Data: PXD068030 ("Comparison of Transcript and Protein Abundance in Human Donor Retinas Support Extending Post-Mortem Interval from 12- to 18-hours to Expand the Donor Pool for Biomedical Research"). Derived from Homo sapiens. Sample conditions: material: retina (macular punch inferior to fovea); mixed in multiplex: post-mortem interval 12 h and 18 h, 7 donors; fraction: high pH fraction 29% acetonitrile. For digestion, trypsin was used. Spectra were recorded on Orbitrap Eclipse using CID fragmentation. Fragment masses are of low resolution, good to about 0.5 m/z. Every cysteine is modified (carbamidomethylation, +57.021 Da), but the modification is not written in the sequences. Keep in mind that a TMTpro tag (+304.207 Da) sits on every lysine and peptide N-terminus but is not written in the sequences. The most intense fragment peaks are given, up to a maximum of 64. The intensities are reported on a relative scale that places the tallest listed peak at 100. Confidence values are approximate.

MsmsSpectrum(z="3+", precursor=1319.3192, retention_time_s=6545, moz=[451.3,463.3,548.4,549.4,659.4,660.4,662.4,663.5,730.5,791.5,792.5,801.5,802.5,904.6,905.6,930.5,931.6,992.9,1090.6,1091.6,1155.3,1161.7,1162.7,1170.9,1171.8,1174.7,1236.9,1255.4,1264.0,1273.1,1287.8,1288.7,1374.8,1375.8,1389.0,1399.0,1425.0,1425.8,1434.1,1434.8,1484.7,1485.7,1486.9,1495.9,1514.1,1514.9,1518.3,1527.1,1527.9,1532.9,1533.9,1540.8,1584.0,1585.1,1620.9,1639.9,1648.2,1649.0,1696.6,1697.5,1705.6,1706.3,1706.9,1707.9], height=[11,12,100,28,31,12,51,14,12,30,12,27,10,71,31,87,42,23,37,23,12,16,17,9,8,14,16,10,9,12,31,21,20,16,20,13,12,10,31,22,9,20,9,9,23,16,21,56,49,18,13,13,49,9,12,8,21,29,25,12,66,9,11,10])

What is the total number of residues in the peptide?
Residue count: 30.

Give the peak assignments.
m/z 451.3: y1 +K
m/z 548.4: y2 +P
m/z 662.4: y3 +N
m/z 791.5: y4 +E
m/z 904.6: y5 +L
m/z 1090.6: y6 +W
m/z 1161.7: y7 +A
m/z 1484.7: y9 +YC
m/z 1514.1: y23++
m/z 463.3: b2 +SA
m/z 659.4: b4 +PV
m/z 730.5: b5 +A
m/z 801.5: b6 +A
m/z 930.5: b7 +E
m/z 1174.7: b9 +PF
m/z 1287.8: b10 +L
m/z 1374.8: b11 +S
m/z 1532.9: b13 +GT
m/z 1706.9: b15 +SS
m/z 992.9: b17++ +NY
m/z 1236.9: b21++
m/z 1434.1: b24++ +YCA
m/z 1527.1: b25++ +W
m/z 549.4: y2 13C
m/z 660.4: b4 13C
m/z 663.5: y3 13C
m/z 792.5: y4 13C
m/z 802.5: b6 13C
m/z 905.6: y5 13C
m/z 931.6: b7 13C
m/z 1091.6: y6 13C
m/z 1288.7: b10 13C
m/z 1375.8: b11 13C
m/z 1533.9: b13 13C
m/z 1707.9: b15 13C

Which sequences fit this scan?
#1 SAPVAAEPFLSGTSSNYVEEMYCAWLENPK	0.99

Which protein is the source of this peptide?
2-oxoglutarate dehydrogenase complex component E1 (OGDH, Q02218), residues 41 to 70.